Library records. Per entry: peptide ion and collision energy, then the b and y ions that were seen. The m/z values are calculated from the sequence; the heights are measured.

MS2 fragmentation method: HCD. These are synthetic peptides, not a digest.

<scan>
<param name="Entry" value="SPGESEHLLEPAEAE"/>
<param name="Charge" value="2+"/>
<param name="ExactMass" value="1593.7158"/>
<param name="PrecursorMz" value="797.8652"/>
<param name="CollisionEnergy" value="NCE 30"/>
<data>
  <p mass="148.06" y="310" assignment="y1"/>
  <p mass="185.09" y="70" assignment="b2"/>
  <p mass="219.10" y="420" assignment="y2"/>
  <p mass="242.11" y="40" assignment="b3"/>
  <p mass="348.14" y="60" assignment="y3"/>
  <p mass="371.16" y="70" assignment="b4"/>
  <p mass="419.19" y="70" assignment="b8++"/>
  <p mass="458.19" y="20" assignment="b5"/>
  <p mass="475.73" y="40" assignment="b9++"/>
  <p mass="516.23" y="560" assignment="y5"/>
  <p mass="540.25" y="210" assignment="b10++"/>
  <p mass="588.78" y="320" assignment="b11++"/>
  <p mass="624.30" y="200" assignment="b12++"/>
  <p mass="688.82" y="170" assignment="b13++"/>
  <p mass="724.29" y="120" assignment="b7"/>
  <p mass="837.37" y="250" assignment="b8"/>
  <p mass="950.46" y="320" assignment="b9"/>
  <p mass="1079.50" y="1000" assignment="b10"/>
  <p mass="1176.55" y="20" assignment="b11"/>
  <p mass="1247.59" y="160" assignment="b12"/>
  <p mass="1376.63" y="130" assignment="b13"/>
  <p mass="1447.67" y="30" assignment="b14"/>
</data>
</scan>

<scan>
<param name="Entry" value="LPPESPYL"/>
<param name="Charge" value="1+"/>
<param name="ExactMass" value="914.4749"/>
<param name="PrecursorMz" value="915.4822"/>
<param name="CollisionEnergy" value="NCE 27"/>
<data>
  <p mass="211.14" y="260" assignment="b2"/>
  <p mass="295.17" y="30" assignment="y2"/>
  <p mass="308.20" y="40" assignment="b3"/>
  <p mass="392.22" y="200" assignment="y3"/>
  <p mass="437.24" y="70" assignment="b4"/>
  <p mass="479.25" y="130" assignment="y4"/>
  <p mass="524.27" y="410" assignment="b5"/>
  <p mass="621.32" y="50" assignment="b6"/>
  <p mass="705.35" y="250" assignment="y6"/>
  <p mass="784.39" y="130" assignment="b7"/>
  <p mass="802.40" y="1000" assignment="y7"/>
</data>
</scan>

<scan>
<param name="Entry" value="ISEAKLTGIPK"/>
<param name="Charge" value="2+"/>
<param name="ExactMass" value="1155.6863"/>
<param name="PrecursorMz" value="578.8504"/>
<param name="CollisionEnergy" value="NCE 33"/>
<data>
  <p mass="147.11" y="130" assignment="y1"/>
  <p mass="201.12" y="100" assignment="b2"/>
  <p mass="244.17" y="1000" assignment="y2"/>
  <p mass="330.17" y="40" assignment="b3"/>
  <p mass="357.25" y="50" assignment="y3"/>
  <p mass="378.75" y="20" assignment="y7++"/>
  <p mass="401.20" y="50" assignment="b4"/>
  <p mass="414.27" y="100" assignment="y4"/>
  <p mass="478.79" y="50" assignment="y9++"/>
  <p mass="515.32" y="90" assignment="y5"/>
  <p mass="522.31" y="380" assignment="y10++"/>
  <p mass="529.30" y="50" assignment="b5"/>
  <p mass="628.40" y="130" assignment="y6"/>
  <p mass="642.38" y="80" assignment="b6"/>
  <p mass="743.43" y="20" assignment="b7"/>
  <p mass="756.50" y="90" assignment="y7"/>
  <p mass="800.45" y="260" assignment="b8"/>
  <p mass="827.53" y="130" assignment="y8"/>
  <p mass="913.54" y="220" assignment="b9"/>
  <p mass="956.58" y="100" assignment="y9"/>
  <p mass="1043.61" y="120" assignment="y10"/>
</data>
</scan>

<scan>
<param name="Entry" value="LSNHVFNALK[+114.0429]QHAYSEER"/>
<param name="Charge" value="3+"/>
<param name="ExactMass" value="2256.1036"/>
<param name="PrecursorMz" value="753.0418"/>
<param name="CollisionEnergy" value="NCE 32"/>
<data>
  <p mass="175.12" y="340" assignment="y1"/>
  <p mass="201.12" y="300" assignment="b2"/>
  <p mass="304.16" y="510" assignment="y2"/>
  <p mass="446.20" y="110" assignment="y7++"/>
  <p mass="452.23" y="430" assignment="b4"/>
  <p mass="520.24" y="210" assignment="y4"/>
  <p mass="551.29" y="340" assignment="b5"/>
  <p mass="631.30" y="310" assignment="y9++"/>
  <p mass="683.30" y="680" assignment="y5"/>
  <p mass="687.84" y="200" assignment="y10++"/>
  <p mass="698.36" y="140" assignment="b6"/>
  <p mass="723.36" y="260" assignment="y11++"/>
  <p mass="754.34" y="1000" assignment="y6"/>
  <p mass="780.38" y="190" assignment="y12++"/>
  <p mass="812.40" y="170" assignment="b7"/>
  <p mass="853.92" y="630" assignment="y13++"/>
  <p mass="883.44" y="270" assignment="b8"/>
  <p mass="891.40" y="920" assignment="y7"/>
  <p mass="903.45" y="360" assignment="y14++"/>
  <p mass="996.53" y="180" assignment="b9"/>
  <p mass="1019.45" y="720" assignment="y8"/>
  <p mass="1261.59" y="350" assignment="y9"/>
  <p mass="1374.68" y="80" assignment="y10"/>
</data>
</scan>

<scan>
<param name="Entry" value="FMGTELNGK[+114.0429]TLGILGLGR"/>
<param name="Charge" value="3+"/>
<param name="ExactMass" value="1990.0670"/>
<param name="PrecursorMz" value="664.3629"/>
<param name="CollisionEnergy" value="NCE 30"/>
<data>
  <p mass="175.12" y="70" assignment="y1"/>
  <p mass="232.14" y="170" assignment="y2"/>
  <p mass="279.12" y="260" assignment="b2"/>
  <p mass="336.14" y="80" assignment="b3"/>
  <p mass="345.22" y="70" assignment="y3"/>
  <p mass="399.76" y="10" assignment="y8++"/>
  <p mass="402.25" y="680" assignment="y4"/>
  <p mass="437.19" y="40" assignment="b4"/>
  <p mass="515.33" y="660" assignment="y5"/>
  <p mass="566.23" y="20" assignment="b5"/>
  <p mass="599.87" y="50" assignment="y11++"/>
  <p mass="628.41" y="160" assignment="y6"/>
  <p mass="656.89" y="110" assignment="y12++"/>
  <p mass="679.31" y="30" assignment="b6"/>
  <p mass="685.44" y="1000" assignment="y7"/>
  <p mass="713.43" y="110" assignment="y13++"/>
  <p mass="777.95" y="50" assignment="y14++"/>
  <p mass="793.35" y="20" assignment="b7"/>
  <p mass="798.52" y="300" assignment="y8"/>
  <p mass="828.48" y="50" assignment="y15++"/>
  <p mass="850.38" y="20" assignment="b8"/>
  <p mass="856.99" y="380" assignment="y16++"/>
  <p mass="899.57" y="420" assignment="y9"/>
  <p mass="922.51" y="90" assignment="y17++"/>
  <p mass="1092.51" y="20" assignment="b9"/>
  <p mass="1141.71" y="30" assignment="y10"/>
  <p mass="1193.56" y="10" assignment="b10"/>
  <p mass="1198.73" y="120" assignment="y11"/>
  <p mass="1312.77" y="90" assignment="y12"/>
  <p mass="1363.67" y="20" assignment="b12"/>
  <p mass="1425.85" y="10" assignment="y13"/>
</data>
</scan>

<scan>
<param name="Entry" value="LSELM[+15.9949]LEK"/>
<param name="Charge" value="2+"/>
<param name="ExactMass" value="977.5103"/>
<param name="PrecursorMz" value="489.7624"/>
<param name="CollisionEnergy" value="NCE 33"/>
<data>
  <p mass="147.11" y="160" assignment="y1"/>
  <p mass="201.12" y="280" assignment="b2"/>
  <p mass="276.16" y="160" assignment="y2"/>
  <p mass="325.18" y="20" assignment="y5++"/>
  <p mass="330.17" y="170" assignment="b3"/>
  <p mass="389.24" y="290" assignment="y3"/>
  <p mass="443.25" y="20" assignment="b4"/>
  <p mass="536.27" y="250" assignment="y4"/>
  <p mass="590.29" y="90" assignment="b5"/>
  <p mass="649.36" y="380" assignment="y5"/>
  <p mass="778.40" y="450" assignment="y6"/>
  <p mass="865.43" y="1000" assignment="y7"/>
</data>
</scan>

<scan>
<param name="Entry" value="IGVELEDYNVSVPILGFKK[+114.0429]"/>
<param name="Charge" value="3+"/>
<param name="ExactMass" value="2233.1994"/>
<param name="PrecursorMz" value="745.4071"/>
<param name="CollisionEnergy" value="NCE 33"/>
<data>
  <p mass="171.11" y="40" assignment="b2"/>
  <p mass="261.16" y="80" assignment="y1"/>
  <p mass="270.18" y="40" assignment="b3"/>
  <p mass="389.25" y="170" assignment="y2"/>
  <p mass="399.22" y="110" assignment="b4"/>
  <p mass="458.78" y="330" assignment="y7++"/>
  <p mass="508.32" y="20" assignment="y8++"/>
  <p mass="512.31" y="90" assignment="b5"/>
  <p mass="536.32" y="110" assignment="y3"/>
  <p mass="593.34" y="400" assignment="y4"/>
  <p mass="641.35" y="90" assignment="b6"/>
  <p mass="706.42" y="510" assignment="y5"/>
  <p mass="756.38" y="130" assignment="b7"/>
  <p mass="819.51" y="130" assignment="y6"/>
  <p mass="916.56" y="1000" assignment="y7"/>
  <p mass="919.44" y="90" assignment="b8"/>
  <p mass="1033.48" y="170" assignment="b9"/>
  <p mass="1102.66" y="90" assignment="y9"/>
  <p mass="1132.55" y="70" assignment="b10"/>
  <p mass="1219.58" y="30" assignment="b11"/>
  <p mass="1318.65" y="10" assignment="b12"/>
</data>
</scan>